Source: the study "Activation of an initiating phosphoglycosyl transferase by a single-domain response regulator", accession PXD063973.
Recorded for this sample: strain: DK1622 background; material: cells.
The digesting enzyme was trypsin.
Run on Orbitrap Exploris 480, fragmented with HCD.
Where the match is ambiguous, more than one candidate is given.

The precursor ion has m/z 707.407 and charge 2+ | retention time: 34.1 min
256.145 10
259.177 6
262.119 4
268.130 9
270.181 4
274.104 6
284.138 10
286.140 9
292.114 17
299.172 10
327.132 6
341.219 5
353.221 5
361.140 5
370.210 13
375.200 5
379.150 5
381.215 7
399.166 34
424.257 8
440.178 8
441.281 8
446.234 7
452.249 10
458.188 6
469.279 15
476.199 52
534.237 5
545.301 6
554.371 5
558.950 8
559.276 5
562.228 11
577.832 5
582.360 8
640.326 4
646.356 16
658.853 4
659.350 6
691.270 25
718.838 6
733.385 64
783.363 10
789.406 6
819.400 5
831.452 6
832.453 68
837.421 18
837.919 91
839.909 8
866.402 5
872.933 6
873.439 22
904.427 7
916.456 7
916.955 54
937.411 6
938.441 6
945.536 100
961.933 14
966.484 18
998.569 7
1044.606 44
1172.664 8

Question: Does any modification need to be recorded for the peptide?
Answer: No.

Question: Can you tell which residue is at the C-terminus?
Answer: That is arginine (R).

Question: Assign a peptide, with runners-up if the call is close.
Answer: GLAQVLVSTVAAER
Probability correct: 0.99

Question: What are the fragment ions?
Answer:
375.20  y(3)+
446.23  y(4)+
545.30  y(5)+
646.36  y(6)+
733.39  y(7)+
832.45  y(8)+
945.54  y(9)+
1044.61  y(10)+
1172.66  y(11)+
370.21  b(4)+
469.28  b(5)+
582.36  b(6)+
577.83  y(11)-H2O++
452.25  b(5)-NH3+
441.28  a(5)+
299.17  int AQV
341.22  int QVL

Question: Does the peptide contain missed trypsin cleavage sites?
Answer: It has none.

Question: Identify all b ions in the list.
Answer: b4, b5 and b6.

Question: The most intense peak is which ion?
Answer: For m/z 945.536, the assignment is y(9)+: the last 9 residues (LVSTVAAER), charge 1+.